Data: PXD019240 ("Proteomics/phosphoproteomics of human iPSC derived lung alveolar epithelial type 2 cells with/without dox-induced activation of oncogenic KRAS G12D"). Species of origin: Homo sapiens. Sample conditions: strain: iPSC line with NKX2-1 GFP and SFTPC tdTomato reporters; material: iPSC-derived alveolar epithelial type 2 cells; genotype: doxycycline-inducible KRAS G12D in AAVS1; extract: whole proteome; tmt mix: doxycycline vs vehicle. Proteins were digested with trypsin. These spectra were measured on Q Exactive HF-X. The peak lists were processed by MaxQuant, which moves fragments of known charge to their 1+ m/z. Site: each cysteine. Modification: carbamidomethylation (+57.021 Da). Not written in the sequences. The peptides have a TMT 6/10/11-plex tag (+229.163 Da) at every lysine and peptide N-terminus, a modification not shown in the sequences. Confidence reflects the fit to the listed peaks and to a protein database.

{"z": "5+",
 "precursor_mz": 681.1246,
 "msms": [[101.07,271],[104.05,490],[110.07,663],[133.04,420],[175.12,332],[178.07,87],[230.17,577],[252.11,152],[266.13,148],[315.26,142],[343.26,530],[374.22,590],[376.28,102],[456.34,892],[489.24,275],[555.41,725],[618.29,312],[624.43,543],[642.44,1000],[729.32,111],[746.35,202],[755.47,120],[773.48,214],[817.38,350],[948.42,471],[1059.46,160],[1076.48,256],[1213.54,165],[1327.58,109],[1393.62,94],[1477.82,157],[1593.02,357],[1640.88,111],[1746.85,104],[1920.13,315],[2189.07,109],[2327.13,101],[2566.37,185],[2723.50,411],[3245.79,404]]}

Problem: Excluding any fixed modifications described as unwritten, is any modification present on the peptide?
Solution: No, there is none to report.

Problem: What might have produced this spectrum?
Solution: LLVSMCQGNRDENQSINHQMAQEDAQR (very high, 99%)

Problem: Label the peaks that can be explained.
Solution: 101.07 is imm. Q, 104.05 is imm. M, 110.07 is imm. H, 133.04 is imm. C(cam), 175.12 is y1, 230.17 is intact tag, 252.11 is int NH, 266.13 is int HQ, 315.26 is a1, 343.26 is b1, 374.22 is y3, 456.34 is b2, 489.24 is y4, 555.41 is b3, 618.29 is y5, 624.43 is b4-H2O, 642.44 is b4, 729.32 is y6-NH3, 746.35 is y6, 755.47 is b5-H2O, 773.48 is b5, 817.38 is y7, 948.42 is y8, 1059.46 is y9-NH3, 1076.48 is y9, 1213.54 is y10, 1327.58 is y11, 1746.85 is b13, 2189.07 is b17

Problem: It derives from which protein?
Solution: Annexin A7 (ANXA7, P20073), residues 322 to 348.